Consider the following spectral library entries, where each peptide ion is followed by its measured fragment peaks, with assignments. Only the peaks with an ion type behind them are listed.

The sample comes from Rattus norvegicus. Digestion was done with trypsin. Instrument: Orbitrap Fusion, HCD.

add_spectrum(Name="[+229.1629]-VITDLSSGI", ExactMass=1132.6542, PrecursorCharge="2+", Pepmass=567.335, MZ=[132.102,145.060,183.113,189.123,201.123,230.170,276.155,301.244,329.238,414.328,442.323,525.360,543.370,640.388,658.397,743.486,771.481,830.519,840.502,858.513,927.534,945.545,984.556,1002.566], intensity=[6,2,4,10,5,26,2,7,19,3,19,5,10,3,100,4,15,3,8,7,3,2,2,2], ion=["y1","int. SG","int. LS-H2O","y2","int. LS","whole tag","y3","a1","b1","a2","b2","b3-H2O","b3","b4-H2O","b4","a5","b5","a6","b6-H2O","b6","b7-H2O","b7","b8-H2O","b8"])
ID confidence: 99%

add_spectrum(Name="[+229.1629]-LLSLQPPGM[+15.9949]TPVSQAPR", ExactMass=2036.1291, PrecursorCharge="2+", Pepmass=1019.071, MZ=[155.081,175.119,230.170,255.145,272.171,284.160,315.260,326.182,343.210,343.255,428.343,456.339,471.267,483.258,515.376,525.361,543.371,628.460,638.445,656.455,754.421,756.519,784.513,839.436,855.467,1092.580,1093.584,1189.634], intensity=[4,14,100,26,18,5,48,6,4,75,9,46,8,10,16,24,81,19,10,22,45,9,28,5,9,10,13,26], ion=["int. PG","y1","whole tag","y2-NH3","y2","int. PVS","a1","y3-NH3","y3","b1","a2","b2","y4","int. PVSQA","a3","b3-H2O","b3","a4","b4-H2O","b4","y7","a5","b5","y16-NH3^2","y8","y11-CH4SO","y11-CH4SO+i","y12-CH4SO"])
ID confidence: 99%

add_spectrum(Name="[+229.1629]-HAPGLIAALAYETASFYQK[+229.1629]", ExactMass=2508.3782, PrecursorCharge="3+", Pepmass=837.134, MZ=[120.080,136.075,157.133,185.128,207.112,230.170,235.107,256.165,265.118,268.165,293.113,296.674,339.234,353.216,367.229,376.151,376.276,381.250,394.160,409.758,438.266,445.276,452.287,480.795,486.324,487.308,504.334,523.324,537.337,572.855,592.341,667.398,677.430,705.424,790.513,814.466,818.508,889.545,901.497,932.588,960.582,972.534,1073.581,1073.666,1144.702,1202.624,1365.687], intensity=[4,14,3,3,6,26,2,3,2,2,4,14,2,52,13,3,24,1,2,74,28,100,3,71,2,5,20,2,10,4,14,26,8,44,2,10,10,10,16,1,19,7,7,5,6,4,2], ion=["F immonium","Y immonium","int. IA-CO","int. IA","int. AY-CO","whole tag","int. AY","int. IAA","int. YE-CO","b3^2","int. YE","b4^2","a1","b5^2","b1","int. YET-H2O","y1","int. PGLI","int. YET","b6^2","b2","b7^2","int. PGLIA","b8^2","y2-H2O","y2-NH3","y2","int. PGLIAA","b9^2","b10^2","b4","y3","a5","b5","a6","y4","b6","b7","y5","a8","b8","y6","y7","b9","b10","y8","y9"])
ID confidence: 99%

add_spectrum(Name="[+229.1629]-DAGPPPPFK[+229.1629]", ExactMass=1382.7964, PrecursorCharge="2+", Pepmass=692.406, MZ=[120.081,230.170,252.134,323.172,345.197,359.230,376.276,388.240,416.235,473.256,523.344,570.309,620.397,639.367,667.362,717.451,814.503], intensity=[4,100,4,5,39,5,32,18,17,45,3,28,19,4,4,24,9], ion=["F immonium","whole tag","int. GPP","int. AGPP","b1","y4^2","y1","a2","b2","b3","y2","b4","y3","a5","b5","y4","y5"])
ID confidence: 99%

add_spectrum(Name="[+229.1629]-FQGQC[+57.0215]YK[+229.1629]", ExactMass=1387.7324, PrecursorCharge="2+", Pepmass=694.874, MZ=[120.080,136.075,186.087,230.170,314.146,346.118,349.244,376.276,377.239,477.302,505.297,534.323,539.339,562.319,662.382,686.361,690.377,699.369,810.401,822.413,827.427,850.407,867.423,884.449,985.475,995.481,1012.507,1013.470], intensity=[2,3,2,100,3,2,22,24,32,10,23,2,18,11,10,4,15,23,3,11,4,14,1,24,6,9,12,6], ion=["F immonium","Y immonium","int. QG","whole tag","int. QGQ","int. GQC[+57.0215]","a1","y1","b1","a2","b2","a3","y2","b3","a4","precursor-NH3^2","b4","y3","y4-NH3","a5","y4","b5","y5-NH3","y5","a6","y6-NH3","y6","b6"])
ID confidence: 99%

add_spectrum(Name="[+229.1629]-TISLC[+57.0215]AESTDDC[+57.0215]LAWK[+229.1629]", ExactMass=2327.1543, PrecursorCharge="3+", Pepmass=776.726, MZ=[133.043,159.092,230.170,331.218,332.109,376.276,444.302,513.324,531.334,545.328,562.354,633.391,644.417,804.447,875.484,976.533,1004.526,1091.558], intensity=[13,6,80,12,5,100,18,5,30,5,56,40,31,32,21,8,27,6], ion=["C(cam) immonium","W immonium","whole tag","b1","int. TDD","y1","b2","b3-H2O","b3","y2-NH3","y2","y3","b4","b5","b6","a7","b7","b8"])
ID confidence: 99%